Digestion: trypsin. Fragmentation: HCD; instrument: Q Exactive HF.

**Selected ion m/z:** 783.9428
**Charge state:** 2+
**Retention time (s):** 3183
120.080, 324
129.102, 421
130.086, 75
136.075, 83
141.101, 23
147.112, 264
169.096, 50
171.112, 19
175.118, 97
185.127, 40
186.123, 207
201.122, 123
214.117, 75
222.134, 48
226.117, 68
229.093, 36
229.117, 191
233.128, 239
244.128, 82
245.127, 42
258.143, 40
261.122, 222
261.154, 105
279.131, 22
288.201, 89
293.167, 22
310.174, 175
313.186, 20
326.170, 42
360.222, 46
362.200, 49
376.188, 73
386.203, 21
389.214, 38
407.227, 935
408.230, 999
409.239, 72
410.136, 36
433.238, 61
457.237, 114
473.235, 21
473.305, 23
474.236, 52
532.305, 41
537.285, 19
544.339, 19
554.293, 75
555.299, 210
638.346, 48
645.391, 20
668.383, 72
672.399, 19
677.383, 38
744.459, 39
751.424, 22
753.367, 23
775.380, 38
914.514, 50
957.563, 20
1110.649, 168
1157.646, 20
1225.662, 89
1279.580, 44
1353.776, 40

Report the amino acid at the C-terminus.
That is lysine (K).

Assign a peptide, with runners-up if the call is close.
NVKDPVEIQALVNK
Conf.: 99%

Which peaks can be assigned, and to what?
y1-H2O 129.102, y1 147.112, a2 186.123, y10 1110.649, b4 457.237, y2 261.154, y11 1225.662, y2-NH3 244.128, b2 214.117, y1-NH3 130.086, b5 554.293, y12-H2O++ 668.383, y8 914.514, internal PVEIQA 638.346, y3 360.222, internal PVE 326.170, y12 1353.776, y12++ 677.383, y4 473.305, internal IQA 313.186, y5 544.339, y6 672.399

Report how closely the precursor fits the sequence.
The calculated m/z comes out at 783.9461, for an error of -4.2 ppm.